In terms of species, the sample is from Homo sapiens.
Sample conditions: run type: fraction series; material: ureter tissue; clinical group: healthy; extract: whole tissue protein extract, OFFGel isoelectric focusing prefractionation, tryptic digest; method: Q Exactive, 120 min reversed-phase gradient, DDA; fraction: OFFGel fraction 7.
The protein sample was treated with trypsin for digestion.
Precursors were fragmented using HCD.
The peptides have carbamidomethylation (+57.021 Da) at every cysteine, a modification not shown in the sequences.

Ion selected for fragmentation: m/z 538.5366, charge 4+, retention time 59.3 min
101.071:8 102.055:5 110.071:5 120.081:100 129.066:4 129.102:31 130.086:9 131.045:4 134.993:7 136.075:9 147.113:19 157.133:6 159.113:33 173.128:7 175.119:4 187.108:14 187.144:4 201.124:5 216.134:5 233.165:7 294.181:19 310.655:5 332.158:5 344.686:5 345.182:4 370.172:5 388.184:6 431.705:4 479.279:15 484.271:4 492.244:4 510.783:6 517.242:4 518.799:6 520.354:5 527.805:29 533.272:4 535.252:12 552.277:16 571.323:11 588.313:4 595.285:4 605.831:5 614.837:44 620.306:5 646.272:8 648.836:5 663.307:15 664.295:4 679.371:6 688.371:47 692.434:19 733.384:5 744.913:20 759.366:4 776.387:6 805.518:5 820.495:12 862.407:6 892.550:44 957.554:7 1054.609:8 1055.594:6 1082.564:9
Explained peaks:
- 147.11: y1 +K
- 294.18: y2 +F
- 520.35: y4 +LL
- 820.50: y7 +GKD
- 957.55: y8 +H
- 479.28: y8²⁺
- 1054.61: y9 +P
- 527.81: y9²⁺
- 571.32: y10²⁺ +S
- 614.84: y11²⁺ +S
- 688.37: y12²⁺ +F
- 744.91: y13²⁺ +L
- 131.05: b1 +(carb)-S
- 388.18: b3 +KE
- 535.25: b4 +F
- 663.31: b5 +Q
- 332.16: b5²⁺
- 776.39: b6 +L
- 129.10: y1-H2O
- 130.09: y1-NH3
- 518.80: y9-H2O²⁺
- 605.83: y11-H2O²⁺
- 679.37: y12-H2O²⁺
- 370.17: b3-H2O
- 517.24: b4-H2O
- 759.37: b6-NH3
- 533.27: int KEFQ
- 101.07: imm(Q)
- 102.06: imm(E)
- 110.07: imm(H)
- 120.08: imm(F)
Best candidate: (carb)-SKEFQLFSSPHGKDLLFK
Confidence: firm, 99%
Competing matches: none close
Mods: carbamylation on the N-terminus
Formula: C100H151N25O28
Precursor error: +0.6 ppm
Matched intensity: 63%
Cleavages seen: 13 of 17
Protein: Serotransferrin (TF, P02787)
Organism: Homo sapiens
Measured neutral mass: 2150.117 Da
Order not fixed by the main ion series: K2-E3, G12-D14